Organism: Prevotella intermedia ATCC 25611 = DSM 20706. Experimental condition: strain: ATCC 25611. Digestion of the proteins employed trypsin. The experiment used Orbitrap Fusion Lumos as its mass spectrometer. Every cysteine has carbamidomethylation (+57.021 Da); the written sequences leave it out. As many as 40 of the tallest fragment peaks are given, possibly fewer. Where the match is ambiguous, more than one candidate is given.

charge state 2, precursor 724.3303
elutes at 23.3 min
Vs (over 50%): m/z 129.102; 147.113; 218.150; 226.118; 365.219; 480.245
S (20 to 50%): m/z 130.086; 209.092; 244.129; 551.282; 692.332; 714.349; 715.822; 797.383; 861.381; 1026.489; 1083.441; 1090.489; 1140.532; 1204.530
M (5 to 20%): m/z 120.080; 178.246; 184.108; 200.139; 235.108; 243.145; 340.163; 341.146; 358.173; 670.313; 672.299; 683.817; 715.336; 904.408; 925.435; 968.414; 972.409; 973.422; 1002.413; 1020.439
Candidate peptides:
1) DKNTQM(ox)YAN(deam)FAK | 99%
Molecular formula: C62H94N16O22S
Explained intensity: 88%
Order not shown by the fragments: D1-K2, T4-Q5
Fragment annotation: 120.080 -> imm F | 129.102 -> y1-H2O | 130.086 -> y1-NH3 | 147.113 -> y1 | 200.139 -> y2-H2O | 218.150 -> y2 | 226.118 -> b2-H2O | 235.108 -> int YA | 243.145 -> int KN | 244.129 -> b2 | 340.163 -> b3-H2O | 341.146 -> b3-NH3 | 358.173 -> b3 | 365.219 -> y3 | 480.245 -> y4 | 551.282 -> y5 | 670.313 -> b6-CH4SO | 692.332 -> precursor-CH4SO++ | 714.349 -> y6 | 715.822 -> precursor-NH3++ | 797.383 -> y7-CH4SO | 861.381 -> y7 | 925.435 -> y8-CH4SO | 968.414 -> b8 | 972.409 -> y8-NH3 | 1026.489 -> y9-CH4SO | 1083.441 -> b9 | 1090.489 -> y9 | 1140.532 -> y10-CH4SO | 1204.530 -> y10